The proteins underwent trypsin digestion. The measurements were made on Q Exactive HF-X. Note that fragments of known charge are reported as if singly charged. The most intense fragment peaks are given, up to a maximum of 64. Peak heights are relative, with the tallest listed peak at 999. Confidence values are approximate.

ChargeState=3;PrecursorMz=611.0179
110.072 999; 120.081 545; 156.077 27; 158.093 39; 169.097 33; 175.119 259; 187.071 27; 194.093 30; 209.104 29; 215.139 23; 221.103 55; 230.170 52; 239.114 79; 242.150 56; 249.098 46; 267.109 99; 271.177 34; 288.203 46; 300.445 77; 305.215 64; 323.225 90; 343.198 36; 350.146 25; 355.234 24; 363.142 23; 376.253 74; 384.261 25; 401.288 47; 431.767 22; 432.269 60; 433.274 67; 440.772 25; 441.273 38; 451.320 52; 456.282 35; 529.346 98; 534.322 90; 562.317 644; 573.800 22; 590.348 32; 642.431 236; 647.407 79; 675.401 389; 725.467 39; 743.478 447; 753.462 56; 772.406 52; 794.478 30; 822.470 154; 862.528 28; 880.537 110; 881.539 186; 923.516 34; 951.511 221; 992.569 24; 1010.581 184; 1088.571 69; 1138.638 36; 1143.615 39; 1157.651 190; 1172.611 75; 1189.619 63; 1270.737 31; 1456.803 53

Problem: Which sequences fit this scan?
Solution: [TMTpro]-AGEIFEHTLQLIR
ID confidence: very high, 99%

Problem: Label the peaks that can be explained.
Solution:
110.072	immonium H
120.081	immonium F
158.093	y1-NH3
175.119	y1
187.071	internal GE
215.139	internal TL
221.103	internal HT-H2O
239.114	internal HT
242.150	internal LQ
249.098	internal EH-H2O
267.109	internal EH
271.177	y2-NH3
288.203	y2
305.215	whole tag
343.198	internal TLQ
355.234	internal LQL
376.253	b1
384.261	y3-NH3
401.288	y3
431.767	y7-H2O++
433.274	b2
440.772	y7++
456.282	internal TLQL
529.346	y4
534.322	a3
562.317	b3
642.431	y5
647.407	a4
675.401	b4
725.467	y6-H2O
743.478	y6
794.478	a5
822.470	b5
862.528	y7-H2O
880.537	y7
923.516	a6
951.511	b6
1088.571	b7
1138.638	y9-H2O
1189.619	b8

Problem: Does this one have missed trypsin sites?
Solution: Zero.

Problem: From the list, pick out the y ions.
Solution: y1, y2, y3, y4, y5, y6 and y7.